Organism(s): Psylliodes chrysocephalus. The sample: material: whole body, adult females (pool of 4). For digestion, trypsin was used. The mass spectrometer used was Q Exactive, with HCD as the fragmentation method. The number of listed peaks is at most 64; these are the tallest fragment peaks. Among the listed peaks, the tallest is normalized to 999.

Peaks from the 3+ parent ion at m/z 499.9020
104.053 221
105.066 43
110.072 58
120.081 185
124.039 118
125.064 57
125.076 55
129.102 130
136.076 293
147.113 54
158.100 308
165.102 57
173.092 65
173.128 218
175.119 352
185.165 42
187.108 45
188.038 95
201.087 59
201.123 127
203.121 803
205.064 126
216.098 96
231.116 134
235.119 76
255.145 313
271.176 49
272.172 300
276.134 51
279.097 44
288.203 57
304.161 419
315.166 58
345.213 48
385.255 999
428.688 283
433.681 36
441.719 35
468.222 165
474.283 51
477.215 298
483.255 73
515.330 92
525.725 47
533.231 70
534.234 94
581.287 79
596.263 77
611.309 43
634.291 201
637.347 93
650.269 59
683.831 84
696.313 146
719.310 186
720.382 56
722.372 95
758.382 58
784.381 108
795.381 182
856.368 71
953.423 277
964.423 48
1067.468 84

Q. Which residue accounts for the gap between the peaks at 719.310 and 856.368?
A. The observed gap, 137.058, agrees with the residue mass of histidine (H), 137.059.

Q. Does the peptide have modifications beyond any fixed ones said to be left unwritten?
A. No reportable modification.

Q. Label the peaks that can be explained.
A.
175.119 → y1
304.161 → y2
533.231 → y4
719.310 → y5
856.368 → y6
428.688 → y6^2
953.423 → y7
477.215 → y7^2
1067.468 → y8
534.234 → y8^2
634.291 → y10^2
683.831 → y11^2
231.116 → b2
525.725 → y8-NH3^2
203.121 → a2
315.166 → SIN internal
650.269 → PHWND internal
104.053 → imm(M)
110.072 → imm(H)

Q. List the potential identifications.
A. MVSINPHWNDER
Est. probability: 0.99